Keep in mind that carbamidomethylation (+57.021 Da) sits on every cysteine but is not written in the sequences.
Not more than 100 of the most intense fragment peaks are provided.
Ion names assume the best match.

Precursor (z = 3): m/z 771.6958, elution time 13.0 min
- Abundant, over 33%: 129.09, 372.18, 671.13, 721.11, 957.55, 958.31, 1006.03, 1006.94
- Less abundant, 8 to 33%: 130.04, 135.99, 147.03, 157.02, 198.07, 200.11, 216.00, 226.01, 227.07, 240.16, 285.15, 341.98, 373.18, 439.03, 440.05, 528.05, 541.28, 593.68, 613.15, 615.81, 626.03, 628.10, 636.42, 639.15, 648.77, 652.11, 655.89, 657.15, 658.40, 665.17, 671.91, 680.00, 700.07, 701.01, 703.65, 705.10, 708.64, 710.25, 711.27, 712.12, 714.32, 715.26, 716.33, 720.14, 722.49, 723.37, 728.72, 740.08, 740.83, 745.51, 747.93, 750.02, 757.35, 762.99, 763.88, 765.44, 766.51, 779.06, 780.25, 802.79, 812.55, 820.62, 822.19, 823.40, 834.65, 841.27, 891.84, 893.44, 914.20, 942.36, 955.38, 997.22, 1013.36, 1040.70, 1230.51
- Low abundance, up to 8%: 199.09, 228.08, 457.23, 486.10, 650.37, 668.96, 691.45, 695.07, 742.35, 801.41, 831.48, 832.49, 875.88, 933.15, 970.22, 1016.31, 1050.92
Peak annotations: 147.03 (y1) | 372.18 (y3) | 613.15 (y5) | 742.35 (y6) | 841.27 (y7) | 957.55 (y16++) | 1006.03 (y17++) | 671.13 (y17+++) | 129.09 (b2) | 216.00 (b3) | 486.10 (b10++) | 198.07 (b3-H2O) | 373.18 (y3 iso1)
Putative peptide: GASSPPEDDDEDEKVELKPQK
Certainty: 99%
Competing matches: nothing close
Molecular formula: C96H153N25O41
Theoretical neutral mass: 2312.0656 Da
Precursor error: -0.0 ppm
Intensity explained: 27%
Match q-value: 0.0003
Source protein: Regulatory protein zeste (Dmel\CG3548, Q9W140)
Precursor neutral mass: 2312.066 Da

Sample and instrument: Organisms in this study: Drosophila melanogaster and Homo sapiens. Nuclear extracts, anti-FLAG agarose immunoprecipitation, S-Trap digestion with trypsin; nanoLC-MS/MS on C18 PepMap column, Orbitrap Fusion, positive mode top-speed DDA with ion-trap CID MS/MS, label free. Sample details: strain: S2. Protease used: trypsin. Spectra were acquired on Orbitrap Fusion. The fragment scans are low resolution (about ±0.5 m/z).